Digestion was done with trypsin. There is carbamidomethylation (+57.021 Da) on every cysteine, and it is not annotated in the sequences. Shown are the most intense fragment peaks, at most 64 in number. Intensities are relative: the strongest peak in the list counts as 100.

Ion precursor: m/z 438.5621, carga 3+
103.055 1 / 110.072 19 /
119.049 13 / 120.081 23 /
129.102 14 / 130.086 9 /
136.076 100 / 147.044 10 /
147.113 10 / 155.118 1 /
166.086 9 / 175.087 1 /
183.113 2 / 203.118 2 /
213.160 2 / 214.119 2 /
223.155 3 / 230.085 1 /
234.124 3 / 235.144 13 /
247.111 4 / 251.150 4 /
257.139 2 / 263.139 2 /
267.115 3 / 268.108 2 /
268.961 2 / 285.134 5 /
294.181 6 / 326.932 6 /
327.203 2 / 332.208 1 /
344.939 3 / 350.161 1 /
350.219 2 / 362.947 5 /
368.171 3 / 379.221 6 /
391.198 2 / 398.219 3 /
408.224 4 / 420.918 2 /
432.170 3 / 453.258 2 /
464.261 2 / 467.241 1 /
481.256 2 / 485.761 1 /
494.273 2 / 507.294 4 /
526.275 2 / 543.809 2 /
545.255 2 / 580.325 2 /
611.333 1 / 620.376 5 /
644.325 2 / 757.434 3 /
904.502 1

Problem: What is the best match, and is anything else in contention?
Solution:
1. YVM[Oxidation]FHLVNFK 99%

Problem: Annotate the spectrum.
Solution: imm(H) at 110.072, imm(F) at 120.081, y1-H2O at 129.102, y1-NH3 at 130.086, imm(Y) at 136.076, y1 at 147.113, int LV at 213.160, int VN at 214.119, int HL-CO at 223.155, a2 at 235.144, int VM[Oxidation] at 247.111, int HL at 251.150, int FH-CO at 257.139, b2 at 263.139, int FH at 285.134, y2 at 294.181, int LVN at 327.203, int HLV at 350.219, y6^2+ at 379.221, y3-NH3 at 391.198, int FHL at 398.219, y3 at 408.224, int M[Oxidation]FH at 432.170, int HLVN at 464.261, y8-CH4SO^2+ at 494.273, y4 at 507.294, y8^2+ at 526.275, int M[Oxidation]FHL at 545.255, y5 at 620.376, y6 at 757.434, y7 at 904.502

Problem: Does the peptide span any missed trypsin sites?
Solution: Count: 0.

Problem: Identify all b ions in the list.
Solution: b2.

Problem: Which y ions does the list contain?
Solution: y1, y2, y3, y4, y5, y6, y7 and y8.